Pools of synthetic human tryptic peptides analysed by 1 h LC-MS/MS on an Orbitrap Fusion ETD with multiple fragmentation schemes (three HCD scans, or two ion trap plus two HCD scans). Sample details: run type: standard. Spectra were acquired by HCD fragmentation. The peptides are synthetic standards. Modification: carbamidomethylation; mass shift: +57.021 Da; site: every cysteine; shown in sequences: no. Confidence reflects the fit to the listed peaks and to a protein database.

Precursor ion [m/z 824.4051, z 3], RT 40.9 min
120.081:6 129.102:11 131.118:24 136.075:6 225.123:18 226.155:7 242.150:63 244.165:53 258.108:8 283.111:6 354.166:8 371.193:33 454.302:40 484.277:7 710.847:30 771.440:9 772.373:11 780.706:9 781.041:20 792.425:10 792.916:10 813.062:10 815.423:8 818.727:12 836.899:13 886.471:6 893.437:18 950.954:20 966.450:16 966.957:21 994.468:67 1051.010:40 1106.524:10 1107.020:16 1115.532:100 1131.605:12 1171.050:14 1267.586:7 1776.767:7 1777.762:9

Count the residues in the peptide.
21 amino acid residues.

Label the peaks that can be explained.
y2 +PK: 244.17
y4 +PL: 454.30
y7 +SMV: 771.44
y8 +D: 886.47
y13++: 772.37
y14++ +E: 836.90
y15++ +L: 893.44
y16++ +D: 950.95
y17++ +S: 994.47
y18++ +L: 1051.01
y19++ +E: 1115.53
b2 +LQ: 242.15
b3 +E: 371.19
b4 +L: 484.28
y1-H2O: 129.10
y2-H2O: 226.16
y19-H2O++: 1106.52
y19-NH3++: 1107.02
y20-NH3++: 1171.05
b2-NH3: 225.12
b3-NH3: 354.17
precursor-NH3+++: 818.73
int QE: 258.11

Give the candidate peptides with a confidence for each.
{"LQELSDLEERENEDSMVPLPK": 0.99}

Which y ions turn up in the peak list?
y2, y4, y7, y8, y13, y14, y15, y16, y17, y18 and y19.

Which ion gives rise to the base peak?
m/z 1115.532 is assigned as y19++, that is, the last 19 residues (ELSDLEERENEDSMVPLPK), charge 2+.